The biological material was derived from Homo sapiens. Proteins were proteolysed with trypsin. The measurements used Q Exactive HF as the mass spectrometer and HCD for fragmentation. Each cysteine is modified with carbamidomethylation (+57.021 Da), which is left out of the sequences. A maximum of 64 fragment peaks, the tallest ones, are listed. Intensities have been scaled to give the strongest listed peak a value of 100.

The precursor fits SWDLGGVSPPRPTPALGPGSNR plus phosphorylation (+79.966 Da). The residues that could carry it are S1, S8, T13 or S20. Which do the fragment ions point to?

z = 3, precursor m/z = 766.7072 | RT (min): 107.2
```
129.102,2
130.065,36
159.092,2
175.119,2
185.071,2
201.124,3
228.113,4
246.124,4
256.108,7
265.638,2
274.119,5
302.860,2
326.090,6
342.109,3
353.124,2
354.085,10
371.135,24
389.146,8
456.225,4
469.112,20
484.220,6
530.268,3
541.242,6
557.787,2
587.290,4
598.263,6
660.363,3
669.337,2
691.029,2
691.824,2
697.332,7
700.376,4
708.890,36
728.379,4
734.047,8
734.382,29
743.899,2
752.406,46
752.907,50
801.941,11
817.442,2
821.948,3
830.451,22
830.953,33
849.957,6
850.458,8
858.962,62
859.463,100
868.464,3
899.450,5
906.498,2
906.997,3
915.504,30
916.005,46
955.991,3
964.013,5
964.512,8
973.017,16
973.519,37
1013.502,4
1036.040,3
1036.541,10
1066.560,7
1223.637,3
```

The position is S1, as in S(ph)WDLGGVSPPRPTPALGPGSNR. y15++ at 752.406, y18++ at 858.962 and y19++ at 915.504 will fit S1 but will not fit S8. A fit to y14++ at 708.890, y15++ at 752.406 and y18++ at 858.962 is obtained with S1 and not with T13. S1 fits y14++ at 708.890, y15++ at 752.406 and y18++ at 858.962; the alternative, S20, fails to.

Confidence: 0.99
Peak annotations: 159.092 = immonium W; 175.119 = y1; 256.108 = b2-H3PO4; 265.638 = y5++; 326.090 = a2; 354.085 = b2; 371.135 = b3-H3PO4; 469.112 = b3; 484.220 = b4-H3PO4; 530.268 = y5; 541.242 = b5-H3PO4; 587.290 = y6; 598.263 = b6-H3PO4; 660.363 = y13++; 697.332 = b7-H3PO4; 700.376 = y7; 708.890 = y14++; 734.047 = precursor-H3PO4+++; 743.899 = y15-NH3++; 752.406 = y15++; 752.907 = y15++ 13C; 801.941 = y16++; 830.451 = y17++; 830.953 = y17++ 13C; 849.957 = y18-H2O++; 850.458 = y9-H2O; 858.962 = y18++; 859.463 = y18++ 13C; 868.464 = y9; 906.498 = y19-H2O++; 906.997 = y19-NH3++; 915.504 = y19++; 916.005 = y19++ 13C; 964.013 = y20-H2O++; 964.512 = y20-NH3++; 973.017 = y20++; 973.519 = y20++ 13C; 1013.502 = b21-H3PO4++; 1066.560 = y11